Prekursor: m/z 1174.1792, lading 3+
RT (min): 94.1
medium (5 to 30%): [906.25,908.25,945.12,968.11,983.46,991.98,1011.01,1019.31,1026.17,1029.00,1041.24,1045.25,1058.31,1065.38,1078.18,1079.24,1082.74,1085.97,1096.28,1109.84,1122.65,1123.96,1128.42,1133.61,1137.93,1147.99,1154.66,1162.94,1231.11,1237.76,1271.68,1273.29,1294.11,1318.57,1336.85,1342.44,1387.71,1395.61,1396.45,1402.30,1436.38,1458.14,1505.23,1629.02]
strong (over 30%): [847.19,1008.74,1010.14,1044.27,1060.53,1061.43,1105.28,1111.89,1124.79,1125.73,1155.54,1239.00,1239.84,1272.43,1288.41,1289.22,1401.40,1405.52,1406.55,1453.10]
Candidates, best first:
#1 EEDELDDVVDIEGEDSQVVGDDVIEDDDSVVK (prob. 90%)
Mods: none
Protein: Translocon-associated protein subunit alpha (PIBRA_LOCUS9293, A0A9P0TQD4)
Location: 29-60
Precursor neutral mass: 3519.516 Da
Cleavage: one end was not made by the enzyme
Order not fixed by the main ion series: E1-L5, D7-V8, D10-I11, G13-V18, G20-V23, E25-K32
Labelled peaks:
906.25 → y8
945.12 → b8
1008.74 → b18++
1019.31 → y9
1044.27 → b9
1045.25 → b9 M+1
1058.31 → b19++
1060.53 → y20++
1124.79 → y21++
1239.00 → y23++
1272.43 → b11
1273.29 → b11 M+1
1288.41 → y24++
1395.61 → y26++
1401.40 → b12
1402.30 → b12 M+1
1405.52 → y13
1406.55 → y13 M+1
1453.10 → y27++

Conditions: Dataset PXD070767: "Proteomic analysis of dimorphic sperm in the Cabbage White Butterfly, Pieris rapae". The material is from Pieris rapae rapae. For digestion, trypsin was used. Spectra were recorded on Orbitrap Fusion Lumos using CID fragmentation. Expect fragment mass errors of up to 0.5 m/z.